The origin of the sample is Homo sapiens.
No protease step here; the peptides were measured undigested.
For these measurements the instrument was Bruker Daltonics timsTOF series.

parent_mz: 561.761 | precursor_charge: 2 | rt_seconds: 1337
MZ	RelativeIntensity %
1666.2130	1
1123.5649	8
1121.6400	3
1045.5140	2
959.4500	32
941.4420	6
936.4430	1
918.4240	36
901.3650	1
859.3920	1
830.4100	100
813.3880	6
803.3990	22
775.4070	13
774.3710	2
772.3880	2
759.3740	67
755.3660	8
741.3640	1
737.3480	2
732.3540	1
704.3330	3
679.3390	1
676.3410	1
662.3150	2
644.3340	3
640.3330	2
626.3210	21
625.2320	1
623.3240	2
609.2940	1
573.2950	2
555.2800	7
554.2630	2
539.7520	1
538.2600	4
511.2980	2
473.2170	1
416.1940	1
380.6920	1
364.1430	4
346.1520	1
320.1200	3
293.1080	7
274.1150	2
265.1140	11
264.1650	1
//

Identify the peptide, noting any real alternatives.
YEAPRSVDW, 99%

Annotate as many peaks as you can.
265.1140 [a2] | 293.1080 [b2] | 320.1200 [y2] | 364.1430 [b3] | 555.2800 [PRSVD internal] | 662.3150 [y5] | 676.3410 [a6] | 704.3330 [b6] | 741.3640 [y6-18] | 759.3740 [y6] | 775.4070 [a7] | 803.3990 [b7] | 813.3880 [y7-17] | 830.4100 [y7] | 918.4240 [b8] | 941.4420 [y8-18] | 959.4500 [y8]

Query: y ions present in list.
y2, y5, y6, y7 and y8.